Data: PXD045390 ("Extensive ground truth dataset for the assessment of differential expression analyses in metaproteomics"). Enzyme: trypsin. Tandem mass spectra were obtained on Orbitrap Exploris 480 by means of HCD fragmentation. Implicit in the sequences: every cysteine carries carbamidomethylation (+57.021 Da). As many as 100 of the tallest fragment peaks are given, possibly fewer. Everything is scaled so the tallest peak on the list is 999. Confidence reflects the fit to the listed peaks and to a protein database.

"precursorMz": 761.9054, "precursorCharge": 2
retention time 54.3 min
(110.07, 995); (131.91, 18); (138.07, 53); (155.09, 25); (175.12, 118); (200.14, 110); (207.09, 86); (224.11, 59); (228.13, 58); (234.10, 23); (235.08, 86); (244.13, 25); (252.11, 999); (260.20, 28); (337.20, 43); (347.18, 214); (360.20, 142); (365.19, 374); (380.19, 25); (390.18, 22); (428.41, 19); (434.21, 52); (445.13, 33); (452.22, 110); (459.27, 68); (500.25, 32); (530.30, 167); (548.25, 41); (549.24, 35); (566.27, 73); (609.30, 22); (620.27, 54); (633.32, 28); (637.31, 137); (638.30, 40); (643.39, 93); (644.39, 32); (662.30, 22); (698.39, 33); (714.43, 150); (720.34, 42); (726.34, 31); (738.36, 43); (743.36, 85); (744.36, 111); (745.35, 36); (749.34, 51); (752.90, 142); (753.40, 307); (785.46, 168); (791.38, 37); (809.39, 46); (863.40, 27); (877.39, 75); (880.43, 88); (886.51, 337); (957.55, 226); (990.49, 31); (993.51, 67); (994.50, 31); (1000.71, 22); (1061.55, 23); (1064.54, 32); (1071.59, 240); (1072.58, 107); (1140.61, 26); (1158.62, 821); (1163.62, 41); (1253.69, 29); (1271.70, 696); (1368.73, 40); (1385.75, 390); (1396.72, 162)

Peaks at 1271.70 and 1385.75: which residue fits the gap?
It works out to 114.05, which fits asparagine (N) (residue mass 114.04).

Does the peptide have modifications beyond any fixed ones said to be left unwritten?
No.

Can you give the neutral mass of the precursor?
1521.796 Da; that is (m/z − 1.00728) times 2.

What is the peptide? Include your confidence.
#1 HNISNATAAIAVANR [almost certain, 99%]

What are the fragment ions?
110.07 → imm H
175.12 → y1
200.14 → int(NI-CO)
224.11 → a2
228.13 → int(NI)
234.10 → b2-H2O
235.08 → b2-NH3
244.13 → int(ATA)
252.11 → b2
337.20 → a3
347.18 → b3-H2O
360.20 → y3
365.19 → b3
434.21 → b4-H2O
452.22 → b4
459.27 → y4
530.30 → y5
548.25 → b5-H2O
549.24 → b5-NH3
566.27 → b5
620.27 → b6-NH3
637.31 → b6
643.39 → y6
714.43 → y7
720.34 → b7-H2O
738.36 → b7
752.90 → precursor-H2O++
753.40 → precursor-NH3++
785.46 → y8
791.38 → b8-H2O
809.39 → b8
863.40 → b9-NH3
880.43 → b9
886.51 → y9
957.55 → y10
993.51 → b10
1064.54 → b11
1071.59 → y11
1140.61 → y12-H2O
1158.62 → y12
1163.62 → b12
1253.69 → y13-H2O
1271.70 → y13
1385.75 → y14